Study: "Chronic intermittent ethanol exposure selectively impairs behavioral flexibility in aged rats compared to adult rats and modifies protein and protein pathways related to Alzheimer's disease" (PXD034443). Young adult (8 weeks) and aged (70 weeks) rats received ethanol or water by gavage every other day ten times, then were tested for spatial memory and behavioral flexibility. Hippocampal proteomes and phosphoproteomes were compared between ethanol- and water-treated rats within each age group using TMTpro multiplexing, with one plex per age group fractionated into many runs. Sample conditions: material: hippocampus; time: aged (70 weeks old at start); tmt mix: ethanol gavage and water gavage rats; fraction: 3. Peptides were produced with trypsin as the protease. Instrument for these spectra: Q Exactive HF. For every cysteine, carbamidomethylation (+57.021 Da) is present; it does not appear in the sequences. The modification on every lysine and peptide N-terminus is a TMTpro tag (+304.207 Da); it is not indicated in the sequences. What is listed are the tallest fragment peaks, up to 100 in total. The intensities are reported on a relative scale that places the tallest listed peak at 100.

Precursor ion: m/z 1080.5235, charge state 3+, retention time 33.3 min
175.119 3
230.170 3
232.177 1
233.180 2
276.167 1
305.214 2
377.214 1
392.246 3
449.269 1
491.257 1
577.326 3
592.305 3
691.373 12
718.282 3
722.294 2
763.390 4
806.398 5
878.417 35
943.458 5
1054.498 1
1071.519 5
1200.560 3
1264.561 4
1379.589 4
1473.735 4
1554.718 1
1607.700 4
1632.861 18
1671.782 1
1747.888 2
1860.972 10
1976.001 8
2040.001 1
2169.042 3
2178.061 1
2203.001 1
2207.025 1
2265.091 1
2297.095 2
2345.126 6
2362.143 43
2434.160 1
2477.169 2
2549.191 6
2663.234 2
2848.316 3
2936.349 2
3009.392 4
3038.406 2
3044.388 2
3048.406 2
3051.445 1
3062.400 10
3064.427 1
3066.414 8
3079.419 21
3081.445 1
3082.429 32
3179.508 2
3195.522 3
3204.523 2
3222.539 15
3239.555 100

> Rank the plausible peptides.
SGQGEDPSSDDLDKEQHDVTNTTR (prob. 99%)

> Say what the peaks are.
m/z 175.119: y1
m/z 276.167: y2
m/z 305.214: intact tag
m/z 377.214: y3
m/z 392.246: b1
m/z 449.269: b2
m/z 491.257: y4
m/z 577.326: b3
m/z 592.305: y5
m/z 691.373: y6
m/z 763.390: b5
m/z 806.398: y7
m/z 878.417: b6
m/z 943.458: y8
m/z 1054.498: y9-NH3
m/z 1071.519: y9
m/z 1200.560: y10
m/z 1264.561: b10
m/z 1379.589: b11
m/z 1607.700: b13
m/z 1632.861: y11
m/z 1747.888: y12
m/z 1860.972: y13
m/z 1976.001: y14
m/z 2040.001: b14
m/z 2169.042: b15
m/z 2178.061: y16
m/z 2265.091: y17
m/z 2297.095: b16
m/z 2345.126: y18-NH3
m/z 2362.143: y18
m/z 2434.160: b17
m/z 2477.169: y19
m/z 2549.191: b18
m/z 2663.234: y21
m/z 2848.316: y23
m/z 3048.406: b23-NH3
m/z 3239.555: precursor

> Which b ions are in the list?
b1, b2, b3, b5, b6, b10, b11, b13, b14, b15, b16, b17 and b18.